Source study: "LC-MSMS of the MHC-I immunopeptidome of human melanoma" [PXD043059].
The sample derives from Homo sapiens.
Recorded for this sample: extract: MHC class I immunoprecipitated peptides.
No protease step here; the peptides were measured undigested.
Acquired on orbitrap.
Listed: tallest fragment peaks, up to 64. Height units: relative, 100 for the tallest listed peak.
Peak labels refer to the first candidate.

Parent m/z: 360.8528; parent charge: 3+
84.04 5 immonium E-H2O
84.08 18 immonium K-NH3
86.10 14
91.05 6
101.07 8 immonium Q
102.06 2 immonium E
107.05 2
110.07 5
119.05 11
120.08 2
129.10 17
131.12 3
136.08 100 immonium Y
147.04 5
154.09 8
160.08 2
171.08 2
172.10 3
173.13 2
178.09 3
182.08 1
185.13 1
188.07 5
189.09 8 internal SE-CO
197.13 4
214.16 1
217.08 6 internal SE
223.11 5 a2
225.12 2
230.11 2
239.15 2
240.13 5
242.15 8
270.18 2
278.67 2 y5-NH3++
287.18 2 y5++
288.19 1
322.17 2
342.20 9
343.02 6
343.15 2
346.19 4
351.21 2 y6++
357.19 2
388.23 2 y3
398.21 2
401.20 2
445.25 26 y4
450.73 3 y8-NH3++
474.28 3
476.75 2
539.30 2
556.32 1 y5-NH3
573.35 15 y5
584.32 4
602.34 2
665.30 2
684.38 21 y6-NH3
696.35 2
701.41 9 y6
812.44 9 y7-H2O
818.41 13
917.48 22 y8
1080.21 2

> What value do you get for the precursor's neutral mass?
1079.537 Da [(m/z − 1.00728) × 3].

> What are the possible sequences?
YSEQKGNRV [secure, 99%]

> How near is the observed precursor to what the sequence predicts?
With a calculated m/z of 360.8526, the error comes to +0.6 ppm.